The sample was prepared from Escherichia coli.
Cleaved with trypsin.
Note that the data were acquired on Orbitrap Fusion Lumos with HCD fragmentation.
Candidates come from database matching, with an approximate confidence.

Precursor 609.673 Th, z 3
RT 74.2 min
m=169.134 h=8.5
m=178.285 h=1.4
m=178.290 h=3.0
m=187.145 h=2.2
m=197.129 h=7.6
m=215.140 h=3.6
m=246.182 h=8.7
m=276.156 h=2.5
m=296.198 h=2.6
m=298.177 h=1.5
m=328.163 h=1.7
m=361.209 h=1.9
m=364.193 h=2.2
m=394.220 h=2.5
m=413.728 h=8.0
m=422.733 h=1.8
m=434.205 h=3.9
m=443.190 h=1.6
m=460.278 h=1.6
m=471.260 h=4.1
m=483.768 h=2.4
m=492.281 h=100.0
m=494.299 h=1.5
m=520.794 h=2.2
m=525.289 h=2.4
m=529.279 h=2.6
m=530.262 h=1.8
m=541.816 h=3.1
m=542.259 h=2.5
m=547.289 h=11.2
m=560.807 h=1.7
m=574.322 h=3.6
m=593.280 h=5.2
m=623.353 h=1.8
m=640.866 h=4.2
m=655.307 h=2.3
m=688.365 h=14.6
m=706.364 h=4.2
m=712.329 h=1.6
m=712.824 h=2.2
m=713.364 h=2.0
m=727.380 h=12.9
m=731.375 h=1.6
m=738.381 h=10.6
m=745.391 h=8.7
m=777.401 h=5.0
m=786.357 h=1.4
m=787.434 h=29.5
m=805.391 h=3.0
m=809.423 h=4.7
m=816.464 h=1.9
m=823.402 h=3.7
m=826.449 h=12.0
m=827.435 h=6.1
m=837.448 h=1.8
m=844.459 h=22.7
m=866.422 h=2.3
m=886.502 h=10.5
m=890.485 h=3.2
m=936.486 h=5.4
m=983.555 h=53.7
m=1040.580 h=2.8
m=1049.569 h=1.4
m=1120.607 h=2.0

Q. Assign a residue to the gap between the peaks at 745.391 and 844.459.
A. Peak-to-peak difference 99.068; matches valine (V), residue mass 99.068.

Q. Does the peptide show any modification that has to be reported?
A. No, nothing to report.

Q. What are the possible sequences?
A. ITFNAPTVPVVNNVDVK, 0.99

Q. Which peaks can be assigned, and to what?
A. 492.281 [y9^2+], 983.555 [y9], 787.434 [y7], 844.459 [b8], 688.365 [y6], 727.380 [b7-H2O], 826.449 [b8-H2O], 547.289 [b5], 886.502 [y8], 745.391 [b7], 246.182 [y2], 197.129 [b2-H2O], 827.435 [b8-NH3], 640.866 [y12^2+], 434.205 [int. TFNA], 574.322 [y5], 215.140 [b2], 541.816 [y10^2+], 1040.580 [b10], 529.279 [b5-H2O], 296.198 [int. VPV], 394.220 [y7^2+], 483.768 [y9-NH3^2+], 187.145 [a2], 361.209 [y3], 816.464 [a8], 623.353 [int. PVVNNV], 530.262 [b5-NH3], 328.163 [int. VNN], 460.278 [y4], 443.190 [int. NNVD], 494.299 [int. PTVPV], 298.177 [int. PTV]

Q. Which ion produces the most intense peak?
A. The identity of the m/z 492.281 peak is y9^2+: the last 9 residues (PVVNNVDVK), charge 2+.

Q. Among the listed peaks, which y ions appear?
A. y2, y3, y4, y5, y6, y7, y8, y9, y10 and y12.

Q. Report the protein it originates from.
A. Malonyl CoA-acyl carrier protein transacylase (fabD, Q8X8I7), residues 219 to 235.

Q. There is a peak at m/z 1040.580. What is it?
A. At m/z 1040.580: b10, corresponding to the first 10 residues (ITFNAPTVPV), charge 1+.